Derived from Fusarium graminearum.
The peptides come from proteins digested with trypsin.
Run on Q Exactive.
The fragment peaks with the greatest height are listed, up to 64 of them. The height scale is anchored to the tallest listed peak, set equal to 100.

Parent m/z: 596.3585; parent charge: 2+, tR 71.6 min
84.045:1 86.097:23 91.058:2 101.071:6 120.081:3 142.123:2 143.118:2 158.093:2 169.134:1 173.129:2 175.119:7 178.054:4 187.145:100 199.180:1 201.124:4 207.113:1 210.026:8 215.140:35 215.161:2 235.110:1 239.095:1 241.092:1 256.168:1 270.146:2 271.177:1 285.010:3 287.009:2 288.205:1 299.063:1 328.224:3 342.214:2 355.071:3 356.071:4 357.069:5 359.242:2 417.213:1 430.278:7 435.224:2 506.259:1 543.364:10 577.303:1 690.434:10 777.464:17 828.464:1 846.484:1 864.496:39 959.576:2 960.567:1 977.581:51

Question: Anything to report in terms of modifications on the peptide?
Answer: No, none to report.

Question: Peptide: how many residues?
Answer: Peptide length = 11 residues.

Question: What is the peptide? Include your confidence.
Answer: TILSSFIAALR
P(correct): 99%

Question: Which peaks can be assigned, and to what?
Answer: y1 at 175.12, y2 at 288.21, y3 at 359.24, y4 at 430.28, y5 at 543.36, y6 at 690.43, y7 at 777.46, y8 at 864.50, y9 at 977.58, b2 at 215.14, b3 at 328.22, y1-NH3 at 158.09, y2-NH3 at 271.18, y3-NH3 at 342.21, y8-H2O at 846.48, y9-H2O at 959.58, a2 at 187.15, int(LS-CO) at 173.13, int(LS) at 201.12, int(SF-CO) at 207.11, int(SF) at 235.11, int(IAA) at 256.17, int(LSSF) at 435.22, L/I immonium at 86.10, F immonium at 120.08

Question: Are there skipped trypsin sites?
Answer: No site was missed.